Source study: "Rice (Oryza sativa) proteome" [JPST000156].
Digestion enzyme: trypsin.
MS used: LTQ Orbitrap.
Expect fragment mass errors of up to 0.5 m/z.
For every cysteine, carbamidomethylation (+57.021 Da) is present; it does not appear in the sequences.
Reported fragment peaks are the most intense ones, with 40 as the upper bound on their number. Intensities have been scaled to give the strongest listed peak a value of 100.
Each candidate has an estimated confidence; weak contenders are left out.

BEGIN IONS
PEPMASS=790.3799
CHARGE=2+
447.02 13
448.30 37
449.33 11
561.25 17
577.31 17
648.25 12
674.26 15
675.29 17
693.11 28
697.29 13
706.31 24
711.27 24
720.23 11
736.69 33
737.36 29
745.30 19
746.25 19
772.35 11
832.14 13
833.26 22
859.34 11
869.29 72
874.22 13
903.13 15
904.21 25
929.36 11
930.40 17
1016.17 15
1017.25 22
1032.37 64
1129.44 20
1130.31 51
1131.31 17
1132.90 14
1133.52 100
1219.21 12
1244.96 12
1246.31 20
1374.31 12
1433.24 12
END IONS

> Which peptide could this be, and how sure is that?
1. ADFITYYEDTLTK: 0.99

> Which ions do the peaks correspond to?
447.02  b4
577.31  y5
697.29  y11^2+
706.31  y6
711.27  b6
869.29  y7
874.22  b7
1032.37  y8
1133.52  y9
1246.31  y10

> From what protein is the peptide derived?
Os03g0850800 protein (Os03g0850800, Q0DLR5), residues 134 to 146.

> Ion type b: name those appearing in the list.
b4, b6 and b7.

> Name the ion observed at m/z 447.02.
mz=447.02; ion=b4; description=the first 4 residues (ADFI), charge 1+

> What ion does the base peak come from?
You are looking at y9 at m/z 1133.52, which corresponds to the last 9 residues (TYYEDTLTK), charge 1+.